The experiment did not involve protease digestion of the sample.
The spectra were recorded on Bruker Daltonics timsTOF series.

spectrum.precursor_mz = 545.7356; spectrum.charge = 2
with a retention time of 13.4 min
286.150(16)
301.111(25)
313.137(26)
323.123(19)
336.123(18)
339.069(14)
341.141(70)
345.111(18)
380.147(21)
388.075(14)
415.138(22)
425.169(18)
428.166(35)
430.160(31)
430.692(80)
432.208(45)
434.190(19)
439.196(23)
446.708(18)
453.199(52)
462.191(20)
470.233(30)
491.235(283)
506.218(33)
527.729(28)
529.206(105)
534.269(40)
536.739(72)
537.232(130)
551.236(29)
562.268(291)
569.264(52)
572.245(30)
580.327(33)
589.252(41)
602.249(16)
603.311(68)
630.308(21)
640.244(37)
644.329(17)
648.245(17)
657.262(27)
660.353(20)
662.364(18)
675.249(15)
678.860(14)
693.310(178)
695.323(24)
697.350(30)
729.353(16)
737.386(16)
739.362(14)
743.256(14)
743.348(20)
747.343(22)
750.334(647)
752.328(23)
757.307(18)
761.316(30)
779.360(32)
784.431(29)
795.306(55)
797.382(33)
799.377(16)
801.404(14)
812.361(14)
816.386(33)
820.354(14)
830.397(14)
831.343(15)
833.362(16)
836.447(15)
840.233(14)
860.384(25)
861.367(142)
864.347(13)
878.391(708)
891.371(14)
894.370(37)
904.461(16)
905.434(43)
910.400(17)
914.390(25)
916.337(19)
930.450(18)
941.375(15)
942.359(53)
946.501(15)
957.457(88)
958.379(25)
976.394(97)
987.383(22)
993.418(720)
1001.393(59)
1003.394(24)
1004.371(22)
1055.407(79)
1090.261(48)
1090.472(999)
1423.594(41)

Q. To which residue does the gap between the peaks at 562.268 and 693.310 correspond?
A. The difference is 131.042, which corresponds to methionine (M), residue mass 131.040.

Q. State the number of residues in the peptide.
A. It contains 10 residues.

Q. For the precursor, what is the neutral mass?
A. The m/z less the proton mass (1.00728), all multiplied by 2, is 1089.457 Da.

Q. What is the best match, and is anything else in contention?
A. PDQGMAGMQR - confident

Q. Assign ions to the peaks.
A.
- y4, 491.24
- y5, 562.27
- y6, 693.31
- y7, 750.33
- y8, 878.39
- y9, 993.42
- b3, 341.14
- b5, 529.21
- b7, 657.26
- y2-NH3, 286.15
- y8-NH3, 861.37
- y9-NH3, 976.39
- parent-H2O^2, 536.74
- parent-NH3^2, 537.23
- parent, 1090.47
- DQG internal, 301.11

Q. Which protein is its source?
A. Unconventional myosin-If (MYO1F, O00160), residues 1011 to 1020.

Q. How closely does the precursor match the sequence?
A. With a calculated m/z of 545.7421, the error comes to -11.8 ppm.